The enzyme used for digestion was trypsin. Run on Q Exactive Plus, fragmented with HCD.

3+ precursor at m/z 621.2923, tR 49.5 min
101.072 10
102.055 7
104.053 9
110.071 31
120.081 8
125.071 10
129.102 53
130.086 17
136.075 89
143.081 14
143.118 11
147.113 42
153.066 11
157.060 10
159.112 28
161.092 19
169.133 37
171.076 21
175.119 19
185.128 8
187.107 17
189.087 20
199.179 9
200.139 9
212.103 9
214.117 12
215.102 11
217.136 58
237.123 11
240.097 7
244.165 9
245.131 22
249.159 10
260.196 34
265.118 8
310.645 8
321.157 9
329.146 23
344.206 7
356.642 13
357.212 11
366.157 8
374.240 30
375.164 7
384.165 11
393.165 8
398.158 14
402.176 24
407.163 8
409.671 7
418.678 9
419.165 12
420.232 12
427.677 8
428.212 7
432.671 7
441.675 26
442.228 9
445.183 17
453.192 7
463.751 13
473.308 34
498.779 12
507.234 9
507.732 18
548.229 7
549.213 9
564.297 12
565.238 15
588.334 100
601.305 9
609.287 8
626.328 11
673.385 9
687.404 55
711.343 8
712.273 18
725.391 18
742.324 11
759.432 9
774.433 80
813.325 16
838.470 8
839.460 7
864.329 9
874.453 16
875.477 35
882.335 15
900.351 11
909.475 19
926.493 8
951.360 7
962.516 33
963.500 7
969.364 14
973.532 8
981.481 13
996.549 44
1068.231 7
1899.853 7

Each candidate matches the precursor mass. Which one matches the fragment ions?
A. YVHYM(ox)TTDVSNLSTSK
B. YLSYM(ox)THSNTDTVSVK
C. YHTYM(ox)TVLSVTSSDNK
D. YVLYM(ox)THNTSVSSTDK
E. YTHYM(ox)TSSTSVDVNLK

Result: E, YTHYM(ox)TSSTSVDVNLK.

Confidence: 0.99
Marked peaks: y5 588.334, immonium Y 136.075, y7 774.433, y6 687.404, y1-H2O 129.102, y1 147.113, y8 875.477, y4 473.308, y2 260.196, y9 962.516, immonium H 110.071, y3 374.240, int(SV-CO) 159.112, b7-H2O++ 441.675, b3 402.176, int(DVN) 329.146, int(TS-H2O) 171.076, int(TS) 189.087, int(TS-CO) 161.092, b5 712.273, y1-NH3 130.086, int(SV) 187.107, b6 813.325, b7-H2O 882.335, b4 565.238, b8-H2O 969.364, b6-H2O++ 398.158, b5++ 356.642, int(VN) 214.117, int(VD) 215.102, b3-H2O 384.165, b7 900.351, a2 237.123, y3-NH3 357.212, int(DVNL) 442.228, int(THYM(ox)) 549.213, immonium M 104.053, b6++ 407.163, b2 265.118, y6++ 344.206, int(VDVN) 428.212